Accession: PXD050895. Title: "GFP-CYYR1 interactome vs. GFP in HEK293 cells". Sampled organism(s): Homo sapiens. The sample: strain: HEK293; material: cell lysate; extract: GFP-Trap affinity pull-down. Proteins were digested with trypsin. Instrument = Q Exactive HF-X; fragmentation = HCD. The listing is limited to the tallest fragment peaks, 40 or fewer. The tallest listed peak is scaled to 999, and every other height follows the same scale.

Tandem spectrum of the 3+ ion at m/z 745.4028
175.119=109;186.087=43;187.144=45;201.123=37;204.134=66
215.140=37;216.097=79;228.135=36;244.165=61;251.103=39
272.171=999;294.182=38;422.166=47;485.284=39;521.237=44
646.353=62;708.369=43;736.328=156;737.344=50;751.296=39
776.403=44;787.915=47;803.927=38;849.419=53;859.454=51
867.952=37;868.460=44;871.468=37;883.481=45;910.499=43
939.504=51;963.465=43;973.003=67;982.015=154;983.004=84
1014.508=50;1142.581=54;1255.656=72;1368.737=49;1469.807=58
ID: IDQHTLLQSIVNRTDLDPR [90%]
Modified residues: none | Elemental formula: C95H160N30O32 | Error: +2.3 ppm | Bond coverage: 5 of 18 | Protein match: Trinucleotide repeat-containing gene 6A protein (TNRC6A, Q8NDV7) | Location: 698-716 | Order not fixed by the main ion series: I1-Q3, H4-L6, L7-D15, L16-D17
Annotation: y2 = 272.171; b17²⁺ = 982.015; y1 = 175.119; b17-H2O²⁺ = 973.003; b15-NH3²⁺ = 859.454; y16²⁺ = 939.504; TL-CO internal = 187.144; b15²⁺ iso1 = 868.460; b6 = 708.369; a2 = 201.123; b15²⁺ = 867.952; TL internal = 215.140
Probable co-eluting peptide: TGGAYGEDLGADYNLSQVCDGK, 3+, precursor 744.99. Ions: y2 = 204.134; b3 = 216.097; y4 = 422.166; y5 = 521.237; y7 = 736.328